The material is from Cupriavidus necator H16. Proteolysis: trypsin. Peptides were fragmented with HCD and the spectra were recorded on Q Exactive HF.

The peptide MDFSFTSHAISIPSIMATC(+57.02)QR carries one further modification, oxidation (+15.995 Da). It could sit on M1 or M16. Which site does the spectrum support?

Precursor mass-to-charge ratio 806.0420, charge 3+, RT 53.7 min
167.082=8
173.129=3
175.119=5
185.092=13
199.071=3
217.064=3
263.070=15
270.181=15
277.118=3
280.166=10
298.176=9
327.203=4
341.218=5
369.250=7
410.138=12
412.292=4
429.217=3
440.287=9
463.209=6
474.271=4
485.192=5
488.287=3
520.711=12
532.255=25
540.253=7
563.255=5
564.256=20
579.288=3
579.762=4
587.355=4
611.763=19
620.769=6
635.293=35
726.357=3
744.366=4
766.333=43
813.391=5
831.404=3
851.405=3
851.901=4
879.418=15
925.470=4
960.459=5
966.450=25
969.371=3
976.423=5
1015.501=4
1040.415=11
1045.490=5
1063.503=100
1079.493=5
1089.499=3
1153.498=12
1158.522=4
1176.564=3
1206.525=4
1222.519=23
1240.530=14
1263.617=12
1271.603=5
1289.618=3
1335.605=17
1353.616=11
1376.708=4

It sits on M1: M(+15.99)DFSFTSHAISIPSIMATC(+57.02)QR. Ion(s) y6 at 766.333, y8 at 966.450 and y9 at 1063.503: match for M1, no match for M16.

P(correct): 99%
Ions assigned:
167.082: int. PS-H2O
175.119: y1
185.092: int. PS
199.071: b2-CH4SO
263.070: b2
280.166: int. SIP-H2O
298.176: int. SIP
410.138: b3
429.217: int. PSIM
463.209: y3
485.192: b8²⁺
520.711: b9²⁺
532.255: y9²⁺
564.256: y4
611.763: b11-H2O²⁺
620.769: b11²⁺
635.293: y5
766.333: y6
879.418: y7
966.450: y8
969.371: b8
976.423: b9-CH4SO
1040.415: b9
1045.490: y9-H2O
1063.503: y9
1089.499: b10-CH4SO
1153.498: b10
1222.519: b11-H2O
1240.530: b11
1263.617: y11
1289.618: b12-CH4SO
1335.605: b12-H2O
1353.616: b12
1376.708: y12